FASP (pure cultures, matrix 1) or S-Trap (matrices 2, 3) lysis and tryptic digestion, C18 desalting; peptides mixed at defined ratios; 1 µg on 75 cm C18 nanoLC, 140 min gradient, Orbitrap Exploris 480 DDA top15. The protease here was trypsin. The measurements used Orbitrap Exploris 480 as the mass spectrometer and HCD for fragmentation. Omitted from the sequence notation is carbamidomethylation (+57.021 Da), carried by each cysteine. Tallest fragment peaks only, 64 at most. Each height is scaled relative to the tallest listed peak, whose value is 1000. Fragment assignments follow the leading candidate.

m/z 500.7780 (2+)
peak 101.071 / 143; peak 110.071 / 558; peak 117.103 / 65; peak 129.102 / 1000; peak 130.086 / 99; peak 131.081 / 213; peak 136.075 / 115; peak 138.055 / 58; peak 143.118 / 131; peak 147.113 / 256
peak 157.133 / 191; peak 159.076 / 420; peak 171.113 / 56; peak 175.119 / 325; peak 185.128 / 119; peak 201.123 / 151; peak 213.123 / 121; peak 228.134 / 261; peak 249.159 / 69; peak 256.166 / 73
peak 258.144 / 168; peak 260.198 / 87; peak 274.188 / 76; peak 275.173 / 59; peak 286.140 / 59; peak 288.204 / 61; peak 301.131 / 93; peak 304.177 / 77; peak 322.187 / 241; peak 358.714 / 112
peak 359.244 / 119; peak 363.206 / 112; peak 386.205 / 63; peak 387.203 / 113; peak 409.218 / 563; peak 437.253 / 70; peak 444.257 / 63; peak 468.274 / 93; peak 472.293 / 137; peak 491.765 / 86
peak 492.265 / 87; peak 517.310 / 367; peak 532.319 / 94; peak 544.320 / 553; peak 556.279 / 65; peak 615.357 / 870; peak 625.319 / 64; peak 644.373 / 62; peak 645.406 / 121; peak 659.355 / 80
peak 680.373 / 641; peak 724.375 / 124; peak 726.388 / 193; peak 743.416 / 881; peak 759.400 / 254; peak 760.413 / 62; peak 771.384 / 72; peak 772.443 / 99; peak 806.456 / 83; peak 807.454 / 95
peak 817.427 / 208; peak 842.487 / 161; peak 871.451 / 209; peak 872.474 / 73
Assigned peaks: 743.42 [y(7)] | 615.36 [y(6)] | 544.32 [y(5)] | 159.08 [b(2)] | 175.12 [y(1)] | 131.08 [a(2)] | 726.39 [y(7)-NH3] | 258.14 [b(3)] | 842.49 [y(8)] | 101.07 [Q immonium] | 359.24 [y(3)] | 492.27 [parent-NH3²⁺] | 386.21 [b(4)] | 288.20 [y(2)]
Leading candidate: SAVQAGQALR
Confidence: 99%
Mods: none; Chemical formula: C41H73N15O14; Calculated mass: 999.5461 Da; Precursor mass error: -4.7 ppm; Backbone bonds with an ion: 7 of 9; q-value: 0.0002; Order not shown by the fragments: S1-A2, G6-Q7